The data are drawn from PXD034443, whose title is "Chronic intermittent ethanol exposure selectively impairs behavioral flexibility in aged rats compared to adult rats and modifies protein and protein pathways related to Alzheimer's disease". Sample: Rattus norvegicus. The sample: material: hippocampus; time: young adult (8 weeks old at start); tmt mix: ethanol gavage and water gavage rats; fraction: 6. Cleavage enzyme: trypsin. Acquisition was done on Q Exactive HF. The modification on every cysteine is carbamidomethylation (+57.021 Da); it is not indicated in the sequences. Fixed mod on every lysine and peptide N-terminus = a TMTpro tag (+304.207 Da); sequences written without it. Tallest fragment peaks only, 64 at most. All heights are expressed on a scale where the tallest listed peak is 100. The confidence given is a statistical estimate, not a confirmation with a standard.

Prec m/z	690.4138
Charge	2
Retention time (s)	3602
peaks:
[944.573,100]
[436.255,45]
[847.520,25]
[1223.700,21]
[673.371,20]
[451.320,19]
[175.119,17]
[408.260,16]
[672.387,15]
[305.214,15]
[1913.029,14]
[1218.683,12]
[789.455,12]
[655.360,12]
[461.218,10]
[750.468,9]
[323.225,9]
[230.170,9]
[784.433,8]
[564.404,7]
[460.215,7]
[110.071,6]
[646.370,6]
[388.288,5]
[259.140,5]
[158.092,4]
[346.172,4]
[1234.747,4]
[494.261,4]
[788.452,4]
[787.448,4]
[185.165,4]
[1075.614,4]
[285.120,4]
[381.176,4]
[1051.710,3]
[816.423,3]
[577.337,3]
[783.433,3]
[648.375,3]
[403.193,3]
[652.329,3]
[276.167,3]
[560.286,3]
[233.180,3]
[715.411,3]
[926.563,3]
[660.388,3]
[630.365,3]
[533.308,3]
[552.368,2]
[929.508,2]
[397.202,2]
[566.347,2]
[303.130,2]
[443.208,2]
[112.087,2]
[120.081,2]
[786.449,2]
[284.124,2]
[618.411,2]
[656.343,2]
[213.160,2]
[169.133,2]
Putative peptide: MPPGEIK
Estimated confidence: 99%
Not ruled out: nothing close
Chemical formula: C50[13C]14H108N10[15N]4O16S; Error: -0.7 ppm; Explained intensity: 48%; Backbone bonds with an ion: 5 of 6; Protein match: NADH dehydrogenase [ubiquinone] iron-sulfur protein 2, mitochondrial (Ndufs2, Q641Y2); Protein positions: 351-357; Organism: Rattus norvegicus; Stretches of unproven order: G4-E5
Assignments: internal-PGE at 284.124, tag ion at 305.214, internal-PPGE at 381.176, a1 at 408.260, b1 at 436.255, y1 at 451.320, internal-PPGEI at 494.261, b2 at 533.308, y2 at 564.404, b3 at 630.365, y4 at 750.468, b5 at 816.423, y5 at 847.520, y6-18 at 926.563, b6 at 929.508, y6 at 944.573